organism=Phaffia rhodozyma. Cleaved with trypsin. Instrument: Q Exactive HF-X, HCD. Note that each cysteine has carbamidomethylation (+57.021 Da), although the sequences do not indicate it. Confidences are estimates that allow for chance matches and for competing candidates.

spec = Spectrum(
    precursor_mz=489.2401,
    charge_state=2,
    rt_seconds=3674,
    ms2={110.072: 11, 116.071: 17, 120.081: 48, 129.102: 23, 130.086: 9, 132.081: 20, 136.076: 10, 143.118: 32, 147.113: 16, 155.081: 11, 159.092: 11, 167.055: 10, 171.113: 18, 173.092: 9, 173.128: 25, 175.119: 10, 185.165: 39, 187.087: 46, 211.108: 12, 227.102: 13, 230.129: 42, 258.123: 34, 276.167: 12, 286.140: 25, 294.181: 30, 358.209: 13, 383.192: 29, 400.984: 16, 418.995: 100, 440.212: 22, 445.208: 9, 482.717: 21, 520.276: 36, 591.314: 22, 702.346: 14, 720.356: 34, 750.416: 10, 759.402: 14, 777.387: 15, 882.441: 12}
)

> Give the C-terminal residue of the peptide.
K, lysine.

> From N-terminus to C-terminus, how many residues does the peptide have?
Residues: 8.

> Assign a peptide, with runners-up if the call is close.
  AWEAPEFK | 99%

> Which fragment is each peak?
120.081 [F immonium], 230.129 [a2], 520.276 [y4], 720.356 [y6], 258.123 [b2], 294.181 [y2], 129.102 [y1-H2O], 591.314 [y5], 147.113 [y1], 702.346 [y6-H2O], 159.092 [W immonium], 130.086 [y1-NH3], 445.208 [y7-NH3++]

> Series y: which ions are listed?
y1, y2, y4, y5 and y6.

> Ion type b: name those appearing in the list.
b2.